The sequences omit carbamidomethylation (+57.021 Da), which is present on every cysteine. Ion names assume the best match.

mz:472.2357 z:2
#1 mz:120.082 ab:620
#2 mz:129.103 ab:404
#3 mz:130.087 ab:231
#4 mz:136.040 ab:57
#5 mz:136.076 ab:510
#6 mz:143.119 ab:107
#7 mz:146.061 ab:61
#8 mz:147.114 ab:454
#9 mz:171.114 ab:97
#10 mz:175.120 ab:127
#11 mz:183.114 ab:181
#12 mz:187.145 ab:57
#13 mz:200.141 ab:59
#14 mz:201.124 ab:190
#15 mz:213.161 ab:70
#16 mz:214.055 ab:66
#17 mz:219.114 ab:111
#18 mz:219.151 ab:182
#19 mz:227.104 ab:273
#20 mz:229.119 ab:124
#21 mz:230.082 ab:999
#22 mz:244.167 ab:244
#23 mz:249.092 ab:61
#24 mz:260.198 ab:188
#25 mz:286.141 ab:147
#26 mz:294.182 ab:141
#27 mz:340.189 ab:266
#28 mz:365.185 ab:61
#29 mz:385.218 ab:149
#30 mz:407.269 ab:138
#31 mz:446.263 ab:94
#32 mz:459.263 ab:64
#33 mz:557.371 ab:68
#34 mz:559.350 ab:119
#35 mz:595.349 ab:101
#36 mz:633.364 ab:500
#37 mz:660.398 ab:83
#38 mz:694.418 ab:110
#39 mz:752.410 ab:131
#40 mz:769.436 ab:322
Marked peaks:
147.114	y(1)
294.182	y(2)
407.269	y(3)
633.364	y(5)
129.103	y(1)-H2O
130.087	y(1)-NH3
340.189	int PEL
120.082	imm F
136.076	imm Y
Candidates, best first:
1) YM[+15.9949]PELFK, firm
Formula: C45H66N8O12S; Calculated monoisotopic mass: 942.4521 Da; Explained intensity: 41%; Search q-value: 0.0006; Measured neutral mass: 942.457 Da; Order taken from the database: Y1-M2, P3-E4

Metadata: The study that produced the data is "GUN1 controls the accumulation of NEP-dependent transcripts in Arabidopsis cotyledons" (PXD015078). Sample species: Arabidopsis thaliana. Sample conditions: strain: Col-0; genotype: wild type; material: seedlings (cotyledons); treatment: lincomycin; time: 6 days after sowing; extract: soluble protein fraction. Protease: trypsin. Instrument: Q Exactive.